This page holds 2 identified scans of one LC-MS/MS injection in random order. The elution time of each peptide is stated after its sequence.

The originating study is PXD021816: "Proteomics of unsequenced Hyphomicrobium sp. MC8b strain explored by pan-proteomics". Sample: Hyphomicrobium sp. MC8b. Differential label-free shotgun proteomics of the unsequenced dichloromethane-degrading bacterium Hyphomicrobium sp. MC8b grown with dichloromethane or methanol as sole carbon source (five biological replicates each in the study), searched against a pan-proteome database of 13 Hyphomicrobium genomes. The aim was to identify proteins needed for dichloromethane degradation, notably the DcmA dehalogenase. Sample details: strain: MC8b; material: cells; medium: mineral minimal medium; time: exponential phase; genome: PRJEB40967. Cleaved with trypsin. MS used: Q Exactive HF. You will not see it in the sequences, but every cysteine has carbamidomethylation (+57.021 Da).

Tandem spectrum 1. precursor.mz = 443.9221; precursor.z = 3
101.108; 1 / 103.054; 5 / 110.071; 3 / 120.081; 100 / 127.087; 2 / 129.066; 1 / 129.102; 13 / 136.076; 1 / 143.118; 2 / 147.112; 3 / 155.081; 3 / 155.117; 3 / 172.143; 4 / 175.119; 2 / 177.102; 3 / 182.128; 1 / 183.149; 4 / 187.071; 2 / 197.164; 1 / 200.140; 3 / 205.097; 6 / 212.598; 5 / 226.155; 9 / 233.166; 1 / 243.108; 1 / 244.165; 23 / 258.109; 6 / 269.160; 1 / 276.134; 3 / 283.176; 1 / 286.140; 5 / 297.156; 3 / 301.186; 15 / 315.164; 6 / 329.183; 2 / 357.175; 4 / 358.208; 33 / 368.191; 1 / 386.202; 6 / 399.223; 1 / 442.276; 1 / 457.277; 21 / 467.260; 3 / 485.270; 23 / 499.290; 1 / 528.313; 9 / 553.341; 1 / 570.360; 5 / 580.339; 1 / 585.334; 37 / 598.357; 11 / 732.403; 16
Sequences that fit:
1) KADAVIFGAVGGPK | 99%
Interpreted peaks: a1 at 101.11 | imm F at 120.08 | int. GP-CO at 127.09 | int. GA at 129.07 | y1-H2O at 129.10 | y1 at 147.11 | int. GP at 155.08 | a2 at 172.14 | int. FG-CO at 177.10 | b2-H2O at 182.13 | int. AD at 187.07 | b2 at 200.14 | int. FG at 205.10 | y2-H2O at 226.16 | y2 at 244.17 | int. ADA at 258.11 | int. FGA at 276.13 | y3-H2O at 283.18 | int. DAV at 286.14 | b3-H2O at 297.16 | y3 at 301.19 | b3 at 315.16 | int. ADAV at 357.18 | y4 at 358.21 | b4-H2O at 368.19 | b4 at 386.20 | int. DAVI at 399.22 | y5 at 457.28 | b5-H2O at 467.26 | b5 at 485.27 | y6 at 528.31 | a6 at 570.36 | b6-H2O at 580.34 | y7 at 585.33 | b6 at 598.36 | y8 at 732.40
Retention time: 43.3 min

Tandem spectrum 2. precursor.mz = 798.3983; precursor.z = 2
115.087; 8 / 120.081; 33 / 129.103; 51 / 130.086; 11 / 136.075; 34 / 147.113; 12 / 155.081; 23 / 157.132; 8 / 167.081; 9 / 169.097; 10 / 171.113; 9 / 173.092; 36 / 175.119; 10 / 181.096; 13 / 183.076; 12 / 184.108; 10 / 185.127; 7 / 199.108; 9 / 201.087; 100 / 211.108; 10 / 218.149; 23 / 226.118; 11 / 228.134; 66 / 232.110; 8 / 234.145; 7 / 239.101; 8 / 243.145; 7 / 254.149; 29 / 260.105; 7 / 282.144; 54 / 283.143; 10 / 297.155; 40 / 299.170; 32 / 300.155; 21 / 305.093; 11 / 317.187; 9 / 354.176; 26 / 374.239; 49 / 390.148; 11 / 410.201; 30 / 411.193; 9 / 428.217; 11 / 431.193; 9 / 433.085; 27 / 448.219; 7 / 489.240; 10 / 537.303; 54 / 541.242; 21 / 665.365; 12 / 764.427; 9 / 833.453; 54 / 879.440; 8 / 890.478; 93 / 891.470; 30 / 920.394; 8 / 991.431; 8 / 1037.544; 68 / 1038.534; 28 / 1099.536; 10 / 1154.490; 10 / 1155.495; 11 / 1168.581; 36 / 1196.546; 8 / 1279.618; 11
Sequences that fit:
1) Q(+0.98)AVQMFGPAQYGVAK | 99%
Interpreted peaks: imm F at 120.08 | y1-H2O at 129.10 | y1-NH3 at 130.09 | imm Y at 136.08 | y1 at 147.11 | int. GP at 155.08 | int. PA at 169.10 | int. AV at 171.11 | a2 at 173.09 | b2-H2O at 183.08 | b2 at 201.09 | y2 at 218.15 | int. GPA at 226.12 | int. VQ at 228.13 | int. QM-CO at 232.11 | int. QM at 260.11 | b3-H2O at 282.14 | int. PAQ at 297.16 | int. AVQ at 299.17 | b3 at 300.16 | int. GPAQ at 354.18 | y4 at 374.24 | b4-H2O at 410.20 | b4-NH3 at 411.19 | b4 at 428.22 | int. QYGV at 448.22 | y5 at 537.30 | b5-H2O at 541.24 | y6 at 665.37 | y8 at 833.45 | y9 at 890.48 | y10 at 1037.54 | y11 at 1168.58 | y12-NH3 at 1279.62
Retention time: 60.0 min